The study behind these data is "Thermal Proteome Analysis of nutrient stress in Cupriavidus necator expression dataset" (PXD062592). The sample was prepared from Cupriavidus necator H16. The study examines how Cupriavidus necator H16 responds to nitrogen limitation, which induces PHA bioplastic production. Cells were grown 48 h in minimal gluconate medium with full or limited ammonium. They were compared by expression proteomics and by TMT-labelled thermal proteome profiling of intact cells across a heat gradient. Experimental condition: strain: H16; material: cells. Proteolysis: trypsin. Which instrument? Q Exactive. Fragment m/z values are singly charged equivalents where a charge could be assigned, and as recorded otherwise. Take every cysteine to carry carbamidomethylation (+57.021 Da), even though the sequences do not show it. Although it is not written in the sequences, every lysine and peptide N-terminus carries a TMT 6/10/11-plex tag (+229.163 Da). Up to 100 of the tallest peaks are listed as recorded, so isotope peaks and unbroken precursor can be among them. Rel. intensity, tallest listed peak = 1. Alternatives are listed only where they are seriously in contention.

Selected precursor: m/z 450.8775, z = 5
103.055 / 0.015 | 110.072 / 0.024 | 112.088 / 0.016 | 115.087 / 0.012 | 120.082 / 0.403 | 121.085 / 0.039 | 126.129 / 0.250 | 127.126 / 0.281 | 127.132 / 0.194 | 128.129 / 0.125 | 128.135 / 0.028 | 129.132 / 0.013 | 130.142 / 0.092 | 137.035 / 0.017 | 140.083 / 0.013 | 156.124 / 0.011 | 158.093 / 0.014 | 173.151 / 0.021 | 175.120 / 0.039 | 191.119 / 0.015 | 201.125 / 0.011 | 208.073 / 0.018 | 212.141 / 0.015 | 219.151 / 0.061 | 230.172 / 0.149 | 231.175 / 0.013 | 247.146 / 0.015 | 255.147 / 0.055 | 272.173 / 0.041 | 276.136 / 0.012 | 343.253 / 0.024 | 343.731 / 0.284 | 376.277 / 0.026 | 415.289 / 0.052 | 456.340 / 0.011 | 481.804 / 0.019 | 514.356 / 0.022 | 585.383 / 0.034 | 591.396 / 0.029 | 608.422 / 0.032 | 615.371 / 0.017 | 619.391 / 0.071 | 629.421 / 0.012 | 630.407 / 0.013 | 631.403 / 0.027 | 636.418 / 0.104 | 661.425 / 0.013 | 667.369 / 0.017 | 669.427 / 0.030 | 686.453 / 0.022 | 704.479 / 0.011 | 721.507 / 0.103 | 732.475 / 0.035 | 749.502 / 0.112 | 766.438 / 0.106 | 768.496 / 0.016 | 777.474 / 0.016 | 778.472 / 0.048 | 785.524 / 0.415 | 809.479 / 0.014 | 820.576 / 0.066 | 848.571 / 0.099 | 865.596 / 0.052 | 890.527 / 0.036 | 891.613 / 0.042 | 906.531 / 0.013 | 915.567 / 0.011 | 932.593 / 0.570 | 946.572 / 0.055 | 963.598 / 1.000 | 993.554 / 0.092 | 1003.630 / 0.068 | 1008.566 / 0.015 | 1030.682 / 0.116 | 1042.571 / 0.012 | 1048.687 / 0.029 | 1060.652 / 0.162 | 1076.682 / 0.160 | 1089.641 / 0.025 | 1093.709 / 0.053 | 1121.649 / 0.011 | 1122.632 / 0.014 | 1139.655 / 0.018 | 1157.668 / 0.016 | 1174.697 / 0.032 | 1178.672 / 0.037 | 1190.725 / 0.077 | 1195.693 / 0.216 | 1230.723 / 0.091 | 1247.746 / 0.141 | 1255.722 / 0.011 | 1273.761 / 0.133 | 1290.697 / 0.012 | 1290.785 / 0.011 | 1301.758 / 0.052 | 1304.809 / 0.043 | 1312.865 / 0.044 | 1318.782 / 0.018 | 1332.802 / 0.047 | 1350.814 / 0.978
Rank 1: RLHLVDLNGAFVGKPR (secure, 99%)
Molecular formula: C97[13C]8H174N28[15N]2O24; Calculated mass: 2249.3526 Da; Precursor mass error: -0.7 ppm; Cleavages seen: 12 of 15; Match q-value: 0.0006; From protein: 1-(5-phosphoribosyl)-5-[(5-phosphoribosylamino)methylideneamino] imidazole-4-carboxamide isomerase (hisA, Q0K692); Observed mass: 2249.351 Da
Explained peaks: b_6 963.598, y_6 932.593, y_5 785.524, imm(F) 120.082, y_4^2 343.731, reporter 127.126, reporter 126.129, reporter 127.132, y_8 1060.652, b_7 1076.682, cleaved tag 230.172, b_9 1247.746, reporter 128.129, b_4 749.502, b_3 636.418, a_4 721.507, b_5 848.571, reporter 130.142, b_9-17 1230.723, b_8 1190.725, b_3-17 619.391, y_7 1003.630, a_5 820.576, int. FV-28 219.151, y_2-17 255.147, b_6-17 946.572, b_10-17 1301.758, int. GK 415.289, y_2 272.173, y_1 175.120, imm(F) iso1 121.085, b_4-17 732.475, y_9 1174.697, a_3 608.422, y_4-17 669.427, a_7 1048.687, reporter 128.135, imm(H) 110.072, int. VGK 514.356, y_4 686.453, b_10 1318.782, b_9-18^2 615.371, y_9-17 1157.668, imm(R-17) 112.088, y_5-17 768.496, int. FV 247.146, y_1-17 158.093, cleaved tag iso1 231.175, int. FVGK 661.425, reporter 129.132, int. GAF 276.136, y_6-17 915.567, a_10 1290.785